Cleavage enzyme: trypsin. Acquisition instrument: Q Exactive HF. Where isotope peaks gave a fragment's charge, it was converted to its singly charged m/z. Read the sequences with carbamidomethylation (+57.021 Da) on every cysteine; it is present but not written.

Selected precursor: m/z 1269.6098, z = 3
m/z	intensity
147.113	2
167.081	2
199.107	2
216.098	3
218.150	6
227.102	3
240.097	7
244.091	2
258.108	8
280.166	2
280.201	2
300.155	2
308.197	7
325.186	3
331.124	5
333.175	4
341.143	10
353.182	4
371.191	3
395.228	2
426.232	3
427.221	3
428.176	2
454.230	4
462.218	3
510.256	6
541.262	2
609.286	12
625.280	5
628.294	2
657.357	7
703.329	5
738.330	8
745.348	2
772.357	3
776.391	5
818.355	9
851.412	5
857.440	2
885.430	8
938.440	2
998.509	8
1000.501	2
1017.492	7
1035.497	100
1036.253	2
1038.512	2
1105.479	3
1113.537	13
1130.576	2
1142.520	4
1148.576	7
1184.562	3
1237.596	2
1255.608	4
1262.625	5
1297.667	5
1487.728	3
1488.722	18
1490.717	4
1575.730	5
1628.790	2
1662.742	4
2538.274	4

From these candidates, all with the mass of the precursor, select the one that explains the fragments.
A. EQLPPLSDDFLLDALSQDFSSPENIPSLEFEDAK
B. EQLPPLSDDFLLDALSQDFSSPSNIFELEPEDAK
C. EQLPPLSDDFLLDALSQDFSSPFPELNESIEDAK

Chosen: A (EQLPPLSDDFLLDALSQDFSSPENIPSLEFEDAK). Matched b and y ions stand at 15 for A, 10 for B and 10 for C.

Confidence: 99%
Identified fragments: 147.113 -> y1; 199.107 -> int. PE-CO; 216.098 -> int. SQ; 218.150 -> y2; 227.102 -> int. PE; 240.097 -> b2-H2O; 244.091 -> int. QD; 258.108 -> b2; 300.155 -> int. LDA; 308.197 -> int. LPP; 325.186 -> int. NIP; 331.124 -> int. SQD; 333.175 -> y3; 341.143 -> int. PEN; 353.182 -> b3-H2O; 371.191 -> b3; 395.228 -> int. PPLS; 427.221 -> int. PSLE; 428.176 -> int. SPEN; 454.230 -> int. PENI; 462.218 -> y4; 510.256 -> int. PPLSD; 609.286 -> y5; 625.280 -> int. PPLSDD; 703.329 -> int. PSLEFE; 738.330 -> y6; 851.412 -> y7; 938.440 -> y8; 1017.492 -> y9-H2O; 1035.497 -> y9; 1130.576 -> y10-H2O; 1148.576 -> y10; 1237.596 -> b11-H2O; 1255.608 -> b11; 1262.625 -> y11; 1488.722 -> y13